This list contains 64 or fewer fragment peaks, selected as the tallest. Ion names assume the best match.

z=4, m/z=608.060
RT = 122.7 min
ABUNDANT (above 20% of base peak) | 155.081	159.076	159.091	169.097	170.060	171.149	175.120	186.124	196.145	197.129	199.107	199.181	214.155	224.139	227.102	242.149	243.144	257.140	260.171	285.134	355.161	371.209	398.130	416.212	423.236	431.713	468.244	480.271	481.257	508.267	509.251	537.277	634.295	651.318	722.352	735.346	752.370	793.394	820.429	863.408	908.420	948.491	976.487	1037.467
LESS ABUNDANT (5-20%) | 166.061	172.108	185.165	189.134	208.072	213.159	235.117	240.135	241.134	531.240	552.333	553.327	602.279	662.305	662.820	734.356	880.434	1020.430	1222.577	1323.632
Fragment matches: {"y1": 189.13, "y2": 260.17, "y3": 423.24, "y4": 537.28, "y5": 651.32, "y6": 722.35, "y7": 793.39, "y8": 908.42, "y9": 1037.47, "y11": 1222.58, "y12": 1323.63, "b2": 242.15, "b6": 752.37, "b7": 880.43, "y1-NH3": 172.11, "y2-NH3": 243.14, "y5-NH3": 634.30, "y9-NH3": 1020.43, "b2-H2O": 224.14, "b3-H2O": 371.21, "b4-H2O": 508.27, "b4-NH3": 509.25, "b6-H2O": 734.36, "b6-NH3": 735.35, "b7-NH3": 863.41, "b7-H2O^2": 431.71, "b8-NH3": 976.49, "a2": 214.16, "internal TG": 159.08, "internal GK": 186.12, "internal PE-CO": 199.11, "internal PE": 227.10, "internal HP": 235.12, "internal FH-CO": 257.14, "internal FH": 285.13, "internal PEQ": 355.16, "internal TGKE": 416.21, "internal PEQL": 468.24}
Putative peptide: QLFHPEQLITGKEDAANNYAR(+14.02) [90%]
PTMs: methylation on R21 | Theoretical neutral mass: 2428.2135 Da | Explained intensity: 64% | Stretches of unproven order: Q1-L2, F3-E6, G11-K12

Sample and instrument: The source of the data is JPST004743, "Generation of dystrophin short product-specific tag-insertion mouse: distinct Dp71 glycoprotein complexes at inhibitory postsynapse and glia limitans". Taxonomy: Mus musculus. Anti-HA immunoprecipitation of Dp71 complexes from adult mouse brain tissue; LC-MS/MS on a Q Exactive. The peptides result from digestion with trypsin. The instrument in this experiment was Q Exactive; ions were fragmented by HCD.